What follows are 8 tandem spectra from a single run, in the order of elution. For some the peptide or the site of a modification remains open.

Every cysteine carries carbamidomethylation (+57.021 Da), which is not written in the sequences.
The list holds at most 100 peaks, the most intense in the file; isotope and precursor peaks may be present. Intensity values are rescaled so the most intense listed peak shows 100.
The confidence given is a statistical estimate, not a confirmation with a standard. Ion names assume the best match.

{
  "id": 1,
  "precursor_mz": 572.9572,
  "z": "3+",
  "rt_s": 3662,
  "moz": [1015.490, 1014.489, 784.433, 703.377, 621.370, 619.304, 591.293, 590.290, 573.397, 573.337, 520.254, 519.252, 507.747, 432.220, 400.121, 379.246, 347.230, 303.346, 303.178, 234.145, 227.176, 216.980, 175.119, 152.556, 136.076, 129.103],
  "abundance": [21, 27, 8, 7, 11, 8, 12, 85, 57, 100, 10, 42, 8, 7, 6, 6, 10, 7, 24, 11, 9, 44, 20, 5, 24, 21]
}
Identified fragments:
175.119,y1
303.178,y2
432.220,y3
519.252,y4
590.290,y5
703.377,y6
621.370,b5
784.433,b6
1014.489,b8
507.747,b8++
136.076,imm Y
520.254,y4 isotope
591.293,y5 isotope
1015.490,b8 isotope
Ranking:
* KHVLE[+14.0157]YDDIASEQR [55%]
* K[+14.0157]HVLEYDDIASEQR [10%]
* another sequence or form [35%]
Positional isomers that this scan does not fully resolve.
Observed mass: 1715.850 Da

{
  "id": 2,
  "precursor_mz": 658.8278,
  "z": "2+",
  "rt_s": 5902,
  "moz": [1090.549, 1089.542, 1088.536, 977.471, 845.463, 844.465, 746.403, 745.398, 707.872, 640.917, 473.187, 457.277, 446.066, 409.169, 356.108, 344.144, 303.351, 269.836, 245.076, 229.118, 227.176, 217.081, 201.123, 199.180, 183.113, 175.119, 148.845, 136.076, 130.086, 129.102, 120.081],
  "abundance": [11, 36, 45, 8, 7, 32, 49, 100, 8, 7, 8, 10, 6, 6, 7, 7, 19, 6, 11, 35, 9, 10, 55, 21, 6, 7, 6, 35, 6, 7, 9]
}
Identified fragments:
175.119,y1
745.398,y6
844.465,y7
1088.536,y9
229.118,b2
344.144,b3
473.187,b4
201.123,a2
217.081,internal-EN[+0.9840]-CO
245.076,internal-EN[+0.9840]
746.403,y6 isotope
845.463,y7 isotope
1089.542,y9 isotope
1090.549,y9 2nd isotope
Ranking:
* VEN[+0.9840]EVPLSSWR [99%]
Observed mass: 1315.641 Da

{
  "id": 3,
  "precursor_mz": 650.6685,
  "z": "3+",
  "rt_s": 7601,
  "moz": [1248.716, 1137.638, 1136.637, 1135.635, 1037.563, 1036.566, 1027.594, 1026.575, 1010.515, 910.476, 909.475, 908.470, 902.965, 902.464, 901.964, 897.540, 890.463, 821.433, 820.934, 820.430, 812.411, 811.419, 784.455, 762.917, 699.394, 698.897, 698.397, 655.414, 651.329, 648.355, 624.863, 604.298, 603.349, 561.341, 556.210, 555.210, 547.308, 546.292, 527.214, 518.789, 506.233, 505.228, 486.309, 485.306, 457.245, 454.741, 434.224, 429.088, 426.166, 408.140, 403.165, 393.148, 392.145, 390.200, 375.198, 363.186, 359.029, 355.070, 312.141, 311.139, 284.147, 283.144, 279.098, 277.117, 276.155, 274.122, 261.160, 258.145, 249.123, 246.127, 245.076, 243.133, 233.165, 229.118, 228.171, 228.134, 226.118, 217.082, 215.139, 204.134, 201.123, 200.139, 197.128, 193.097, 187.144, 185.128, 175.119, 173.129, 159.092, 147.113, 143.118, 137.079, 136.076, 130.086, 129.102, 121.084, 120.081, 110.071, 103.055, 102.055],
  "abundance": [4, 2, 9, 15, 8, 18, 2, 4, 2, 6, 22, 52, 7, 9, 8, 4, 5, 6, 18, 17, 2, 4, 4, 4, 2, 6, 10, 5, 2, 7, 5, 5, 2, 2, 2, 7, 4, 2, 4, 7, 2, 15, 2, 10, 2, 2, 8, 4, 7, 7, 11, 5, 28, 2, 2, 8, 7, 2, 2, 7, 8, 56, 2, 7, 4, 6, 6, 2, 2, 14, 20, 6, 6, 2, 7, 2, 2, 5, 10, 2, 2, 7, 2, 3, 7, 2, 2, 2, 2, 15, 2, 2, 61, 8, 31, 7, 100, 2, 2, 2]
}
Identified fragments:
147.113,y1
434.224,y4
547.308,y5
648.355,y6
811.419,y7
908.470,y8
454.741,y8++
1036.566,y9
518.789,y9++
1135.635,y10
1248.716,y11
624.863,y11++
698.397,y12++
762.917,y13++
820.430,y14++
901.964,y15++
311.139,b2
426.166,b3
555.210,b4
129.102,y1-H2O
130.086,y1-NH3
200.139,y2-H2O
201.123,y2-NH3
890.463,y8-H2O
283.144,a2
527.214,a4
187.144,internal-TI-CO
197.128,internal-TI-H2O
215.139,internal-TI
217.082,internal-TS[+27.9949]
228.171,internal-VK
233.165,internal-FI-CO
245.076,internal-DE
249.123,internal-EF-CO
261.160,internal-FI
277.117,internal-EF
279.098,internal-YD
390.200,internal-EFI
392.145,internal-DEF
408.140,internal-YDE
505.228,internal-DEFI
102.055,imm E
120.081,imm F
136.076,imm Y
121.084,imm F isotope
137.079,imm Y isotope
284.147,a2 isotope
312.141,b2 isotope
393.148,internal-DEF isotope
506.233,internal-DEFI isotope
556.210,b4 isotope
698.897,y12++ isotope
699.394,y12++ 2nd isotope
820.934,y14++ isotope
821.433,y14++ 2nd isotope
902.464,y15++ isotope
902.965,y15++ 2nd isotope
909.475,y8 isotope
910.476,y8 2nd isotope
1037.563,y9 isotope
1136.637,y10 isotope
1137.638,y10 2nd isotope
Ranking:
* FYDEFIVKPYTITS[+27.9949]AK [45%]
* FYDEFIVKPYTIT[+27.9949]SAK [45%]
Positional isomers that this scan does not fully resolve.
Observed mass: 1948.984 Da

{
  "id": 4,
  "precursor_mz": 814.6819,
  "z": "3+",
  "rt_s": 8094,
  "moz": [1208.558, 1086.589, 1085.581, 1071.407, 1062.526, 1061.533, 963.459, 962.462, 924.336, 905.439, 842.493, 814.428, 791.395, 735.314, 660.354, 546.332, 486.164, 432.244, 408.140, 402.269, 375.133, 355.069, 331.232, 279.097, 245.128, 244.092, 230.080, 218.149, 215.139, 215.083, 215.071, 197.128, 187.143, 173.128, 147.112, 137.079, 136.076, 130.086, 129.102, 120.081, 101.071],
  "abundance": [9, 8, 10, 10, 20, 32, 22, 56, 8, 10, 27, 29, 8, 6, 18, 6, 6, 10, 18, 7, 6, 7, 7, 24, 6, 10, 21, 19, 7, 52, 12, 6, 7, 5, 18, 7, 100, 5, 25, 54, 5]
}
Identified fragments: nothing assigned
Ranking: no confident match
Observed mass: 2441.024 Da

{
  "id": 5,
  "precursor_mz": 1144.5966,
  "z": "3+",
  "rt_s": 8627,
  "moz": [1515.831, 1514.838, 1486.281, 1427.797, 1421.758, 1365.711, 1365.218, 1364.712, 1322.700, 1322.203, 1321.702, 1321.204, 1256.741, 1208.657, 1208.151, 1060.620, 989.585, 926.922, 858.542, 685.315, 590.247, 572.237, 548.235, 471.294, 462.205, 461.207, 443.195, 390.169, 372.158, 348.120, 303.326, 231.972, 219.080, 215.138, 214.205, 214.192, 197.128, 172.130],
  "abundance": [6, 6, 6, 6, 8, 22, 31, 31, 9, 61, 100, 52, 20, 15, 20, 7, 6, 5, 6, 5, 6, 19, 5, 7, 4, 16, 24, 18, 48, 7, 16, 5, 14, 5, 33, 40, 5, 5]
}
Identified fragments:
858.542,y9
989.585,y10
1060.620,y11
1256.741,y13
1427.797,y15
1514.838,y16
1208.151,y25++
1321.204,y27++
1364.712,y28++
390.169,b3
461.207,b4
590.247,b5
372.158,b3-H2O
443.195,b4-H2O
572.237,b5-H2O
685.315,b6-H2O
215.138,a2
197.128,internal-PV
219.080,internal-M[+15.9949]A
348.120,internal-M[+15.9949]AE
1208.657,y25++ isotope
1321.702,y27++ isotope
1322.203,y27++ 2nd isotope
1322.700,y27++ 3rd isotope
1365.218,y28++ isotope
1365.711,y28++ 2nd isotope
1515.831,y16 isotope
Ranking:
* EIM[+15.9949]AELSPEGPIYQAGTLSGNPVAMAAGLASLKK isolated at M+1 [90%]
Observed mass: 3430.768 Da (M+1 peak)

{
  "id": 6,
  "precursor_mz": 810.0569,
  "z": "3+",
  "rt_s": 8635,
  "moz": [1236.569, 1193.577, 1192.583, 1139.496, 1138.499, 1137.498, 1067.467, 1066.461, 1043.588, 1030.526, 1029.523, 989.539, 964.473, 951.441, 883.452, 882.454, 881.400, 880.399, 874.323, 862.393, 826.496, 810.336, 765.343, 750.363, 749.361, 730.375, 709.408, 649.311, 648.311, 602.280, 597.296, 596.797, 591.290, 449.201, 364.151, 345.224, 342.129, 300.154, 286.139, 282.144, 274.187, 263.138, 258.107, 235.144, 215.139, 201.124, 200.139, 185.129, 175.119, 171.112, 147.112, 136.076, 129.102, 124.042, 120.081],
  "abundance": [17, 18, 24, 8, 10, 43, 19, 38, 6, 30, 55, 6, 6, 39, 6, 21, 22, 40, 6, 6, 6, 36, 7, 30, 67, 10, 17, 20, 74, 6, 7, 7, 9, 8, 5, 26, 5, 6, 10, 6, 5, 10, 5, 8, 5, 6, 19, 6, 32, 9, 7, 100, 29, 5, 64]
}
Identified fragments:
175.119,y1
274.187,y2
345.224,y3
591.290,y5
648.311,y6
749.361,y7
880.399,y8
951.441,y9
1066.461,y10
1137.498,y11
1236.569,y12
1029.523,b9
1192.583,b10
596.797,b10++
862.393,y8-H2O
765.343,y14-NH3++
171.112,internal-VA
235.144,internal-YV-CO
258.107,internal-ADA
263.138,internal-YV
286.139,internal-VAD
449.201,internal-YVAD
120.081,imm F
136.076,imm Y
597.296,b10++ isotope
649.311,y6 isotope
750.363,y7 isotope
881.400,y8 isotope
1030.526,b9 isotope
1067.467,y10 isotope
1138.499,y11 isotope
1139.496,y11 2nd isotope
1193.577,b10 isotope
Ranking:
* KVANP[+15.9949]NELFYVADAMTGMDAVR [65%]
* another sequence or form [35%]
Observed mass: 2427.149 Da

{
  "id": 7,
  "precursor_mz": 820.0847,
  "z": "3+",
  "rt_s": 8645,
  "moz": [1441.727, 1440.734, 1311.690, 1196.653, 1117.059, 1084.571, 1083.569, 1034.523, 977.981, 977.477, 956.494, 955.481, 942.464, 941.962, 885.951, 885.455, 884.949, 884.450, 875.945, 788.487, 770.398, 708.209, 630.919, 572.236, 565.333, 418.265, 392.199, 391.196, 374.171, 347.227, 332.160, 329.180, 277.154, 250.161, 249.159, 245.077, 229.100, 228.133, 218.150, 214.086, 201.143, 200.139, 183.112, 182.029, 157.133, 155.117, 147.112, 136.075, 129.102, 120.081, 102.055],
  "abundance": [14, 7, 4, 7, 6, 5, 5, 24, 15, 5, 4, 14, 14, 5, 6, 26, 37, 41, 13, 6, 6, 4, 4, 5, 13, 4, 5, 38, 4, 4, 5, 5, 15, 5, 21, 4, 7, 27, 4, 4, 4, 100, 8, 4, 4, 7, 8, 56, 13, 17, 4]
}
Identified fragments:
147.112,y1
218.150,y2
418.265,y4
565.333,y5
955.481,y8
1083.569,y9
1196.653,y10
1311.690,y11
1440.734,y12
770.398,y13++
884.450,y15++
941.962,y16++
977.477,y17++
228.133,b2
391.196,b3
129.102,y1-H2O
875.945,y15-NH3++
374.171,b3-NH3
200.139,a2
229.100,internal-PM
245.077,internal-ED
249.159,internal-LY-CO
277.154,internal-LY
572.236,internal-PMVED
102.055,imm E
120.081,imm F
136.075,imm Y
201.143,a2 isotope
250.161,internal-LY-CO isotope
392.199,b3 isotope
884.949,y15++ isotope
885.455,y15++ 2nd isotope
885.951,y15++ 3rd isotope
942.464,y16++ isotope
977.981,y17++ isotope
1084.571,y9 isotope
1441.727,y12 isotope
Ranking:
* NLYLAN[+0.9840]PMVEDLKFQDFSLAK isolated at M+1 [90%]
Observed mass: 2457.232 Da (M+1 peak)

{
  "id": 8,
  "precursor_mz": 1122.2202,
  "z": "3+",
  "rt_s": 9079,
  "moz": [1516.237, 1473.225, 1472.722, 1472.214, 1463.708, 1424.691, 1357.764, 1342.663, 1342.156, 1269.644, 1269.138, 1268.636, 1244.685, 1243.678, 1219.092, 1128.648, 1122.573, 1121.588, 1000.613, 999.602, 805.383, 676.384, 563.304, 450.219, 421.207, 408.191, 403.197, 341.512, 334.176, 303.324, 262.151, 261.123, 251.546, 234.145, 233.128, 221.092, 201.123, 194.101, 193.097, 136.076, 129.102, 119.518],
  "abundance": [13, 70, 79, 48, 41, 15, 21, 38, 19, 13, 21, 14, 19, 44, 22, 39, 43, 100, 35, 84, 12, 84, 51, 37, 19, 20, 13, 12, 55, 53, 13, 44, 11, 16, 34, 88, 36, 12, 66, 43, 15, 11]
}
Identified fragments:
999.602,y9
1128.648,y10
1243.678,y11
1219.092,y21++
1268.636,y22++
1342.156,y23++
1472.214,y25++
221.092,b2
334.176,b3
421.207,b4
1516.237,b26++
129.102,y1-H2O
201.123,y2-NH3
1463.708,y25-NH3++
403.197,b4-H2O
193.097,a2
233.128,internal-PY-CO
261.123,internal-PY
408.191,internal-PYF
136.076,imm Y
194.101,a2 isotope
1000.613,y9 isotope
1244.685,y11 isotope
1269.138,y22++ isotope
1269.644,y22++ 2nd isotope
1342.663,y23++ isotope
1472.722,y25++ isotope
1473.225,y25++ 2nd isotope
Ranking:
* GYLSPYFVTNTDKMTCEIDEP[+15.9949]LILLTDAK isolated at M+1 [90%]
Observed mass: 3363.639 Da (M+1 peak)

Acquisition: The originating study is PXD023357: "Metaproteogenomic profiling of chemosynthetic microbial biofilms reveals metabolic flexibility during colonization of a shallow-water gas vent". Recorded for this sample: organism: microbial mat metagenome (Epsilon- and Gammaproteobacteria); material: filamentous microbial biofilm; setting: shallow-water marine gas vent, about 3 m depth; extract: total protein, Laemmli buffer and urea, in-gel trypsin digest; method: label-free nanoLC-MS/MS, C18, Q Exactive HF, data-dependent acquisition. Digest: trypsin.